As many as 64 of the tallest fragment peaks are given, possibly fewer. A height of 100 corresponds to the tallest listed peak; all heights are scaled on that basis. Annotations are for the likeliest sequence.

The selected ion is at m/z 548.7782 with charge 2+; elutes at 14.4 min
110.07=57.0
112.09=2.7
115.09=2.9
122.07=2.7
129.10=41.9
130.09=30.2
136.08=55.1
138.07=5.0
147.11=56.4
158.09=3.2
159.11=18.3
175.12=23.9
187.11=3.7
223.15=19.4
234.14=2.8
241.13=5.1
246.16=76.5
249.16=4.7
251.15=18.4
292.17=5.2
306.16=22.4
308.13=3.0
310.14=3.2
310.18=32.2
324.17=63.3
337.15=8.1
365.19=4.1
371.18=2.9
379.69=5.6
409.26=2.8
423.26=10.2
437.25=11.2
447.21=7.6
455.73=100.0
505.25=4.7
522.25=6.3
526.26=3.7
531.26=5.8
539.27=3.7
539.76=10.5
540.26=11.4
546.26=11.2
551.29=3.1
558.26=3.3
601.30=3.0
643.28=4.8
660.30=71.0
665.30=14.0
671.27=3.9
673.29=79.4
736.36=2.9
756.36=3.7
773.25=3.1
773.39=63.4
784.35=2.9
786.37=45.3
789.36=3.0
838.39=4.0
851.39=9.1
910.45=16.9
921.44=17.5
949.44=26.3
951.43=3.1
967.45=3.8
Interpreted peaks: 175.12 y1 | 246.16 y2 | 546.26 y5 | 660.30 y6 | 773.39 y7 | 910.45 y8 | 455.73 y8(2+) | 187.11 b2 | 324.17 b3 | 437.25 b4 | 551.29 b5 | 851.39 b8 | 158.09 y1-NH3 | 643.28 y6-NH3 | 756.36 y7-NH3 | 447.21 y8-NH3(2+) | 306.16 b3-H2O | 159.11 a2 | 409.26 a4 | 540.26 p-NH3(2+) | 223.15 HI-CO internal | 251.15 HI internal | 365.19 HIN internal | 110.07 Imm-H | 112.09 Imm-R-NH3
Call: SVHINGQDAR - 99%
Mods: none; Chemical formula: C44H73N17O16; Monoisotopic mass: 1095.5421 Da; Precursor mass error: -0.2 ppm; Residues the ladder does not order: S1-V2, G6-D8

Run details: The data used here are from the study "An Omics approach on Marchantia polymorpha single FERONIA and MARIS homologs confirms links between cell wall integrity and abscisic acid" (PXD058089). Organism of origin: Marchantia polymorpha. Recorded for this sample: run type: fraction series; material: thallus with rhizoids; pooled conditions: Tak-1, Tak-2, Mpfer-1, Mpmri-1; extract: strong cation exchange fractionation; fraction: SCX fraction 8. The proteins were cleaved with trypsin. The spectra come from Q Exactive Plus, and fragmentation was by HCD.